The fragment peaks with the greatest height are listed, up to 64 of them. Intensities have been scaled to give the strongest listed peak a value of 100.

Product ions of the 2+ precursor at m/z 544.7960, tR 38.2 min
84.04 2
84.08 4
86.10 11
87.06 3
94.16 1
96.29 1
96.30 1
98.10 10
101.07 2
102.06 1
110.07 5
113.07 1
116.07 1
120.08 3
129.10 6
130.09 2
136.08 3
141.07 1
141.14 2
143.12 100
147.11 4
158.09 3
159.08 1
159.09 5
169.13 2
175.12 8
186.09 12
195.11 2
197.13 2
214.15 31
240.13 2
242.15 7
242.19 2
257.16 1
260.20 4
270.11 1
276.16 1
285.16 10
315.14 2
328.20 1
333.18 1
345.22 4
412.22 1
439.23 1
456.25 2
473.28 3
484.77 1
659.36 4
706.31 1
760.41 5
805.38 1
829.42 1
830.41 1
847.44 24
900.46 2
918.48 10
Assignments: {"175.12": "y1", "345.22": "y3", "473.28": "y4", "659.36": "y5", "760.41": "y6", "847.44": "y7", "918.48": "y8", "242.15": "b2", "158.09": "y1-17", "328.20": "y3-17", "456.25": "y4-17", "829.42": "y7-18", "830.41": "y7-17", "900.46": "y8-18", "412.22": "b4-18", "143.12": "a1", "214.15": "a2", "141.07": "AS-18 internal", "159.08": "AS internal", "186.09": "QG internal", "315.14": "WQ internal", "84.04": "imm. Q-17", "86.10": "imm. L/I", "101.07": "imm. Q", "159.09": "imm. W"}
Peptide candidates:
* [+57.0215]-LASTWQGIR: probable
Elemental formula: C48H77N15O14 | Calculated monoisotopic mass: 1087.5774 Da | Error: +0.0 ppm | Matched intensity: 74% | Bonds covered: 7 of 8 | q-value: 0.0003 | Protein: Transaldolase B (talB, P0A871) | Measured neutral mass: 1087.577 Da

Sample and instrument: The sample under study is from Escherichia coli. Cleavage enzyme: trypsin. MS2 spectra: HCD, acquired on Q Exactive.